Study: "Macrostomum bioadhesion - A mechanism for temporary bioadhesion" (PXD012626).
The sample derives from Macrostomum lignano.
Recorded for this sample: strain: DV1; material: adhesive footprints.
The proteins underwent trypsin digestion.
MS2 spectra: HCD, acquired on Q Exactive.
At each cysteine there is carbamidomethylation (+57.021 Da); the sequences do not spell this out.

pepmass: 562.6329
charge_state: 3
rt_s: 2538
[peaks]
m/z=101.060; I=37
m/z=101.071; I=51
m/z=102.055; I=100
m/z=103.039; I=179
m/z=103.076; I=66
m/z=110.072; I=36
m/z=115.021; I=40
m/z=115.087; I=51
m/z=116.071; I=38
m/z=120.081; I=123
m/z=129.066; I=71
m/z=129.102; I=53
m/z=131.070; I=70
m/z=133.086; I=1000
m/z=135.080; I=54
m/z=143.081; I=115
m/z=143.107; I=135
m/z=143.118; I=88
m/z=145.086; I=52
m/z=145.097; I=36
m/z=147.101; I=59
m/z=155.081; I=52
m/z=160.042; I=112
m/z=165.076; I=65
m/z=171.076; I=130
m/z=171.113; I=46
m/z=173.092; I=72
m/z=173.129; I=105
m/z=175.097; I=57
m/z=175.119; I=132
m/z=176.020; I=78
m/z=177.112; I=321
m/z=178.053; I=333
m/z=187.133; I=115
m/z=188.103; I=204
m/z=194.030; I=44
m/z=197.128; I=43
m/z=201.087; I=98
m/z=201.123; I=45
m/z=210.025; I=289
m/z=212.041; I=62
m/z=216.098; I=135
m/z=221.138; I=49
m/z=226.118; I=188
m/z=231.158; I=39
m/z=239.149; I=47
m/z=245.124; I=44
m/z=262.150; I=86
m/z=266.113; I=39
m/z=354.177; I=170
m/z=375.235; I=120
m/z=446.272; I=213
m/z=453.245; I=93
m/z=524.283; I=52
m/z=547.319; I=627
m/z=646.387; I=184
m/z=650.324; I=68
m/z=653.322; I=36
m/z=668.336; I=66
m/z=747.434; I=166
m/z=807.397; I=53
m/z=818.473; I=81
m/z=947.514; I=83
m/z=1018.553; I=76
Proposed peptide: NTPQQVAEATVTALSR (0.99)
Formula: C70H120N22O26 | Error: +1.5 ppm | Intensity explained: 37%
Peak assignments: 175.12 = y_1; 262.15 = y_2; 375.24 = y_3; 446.27 = y_4; 547.32 = y_5; 646.39 = y_6; 747.43 = y_7; 818.47 = y_8; 947.51 = y_9; 1018.55 = y_10; 216.10 = b_2; 668.34 = b_6; 245.12 = y_2-NH3; 650.32 = b_6-H2O; 188.10 = a_2; 354.18 = internal PQQ; 453.25 = internal PQQV; 524.28 = internal PQQVA; 653.32 = internal PQQVAE; 101.07 = immonium Q; 102.06 = immonium E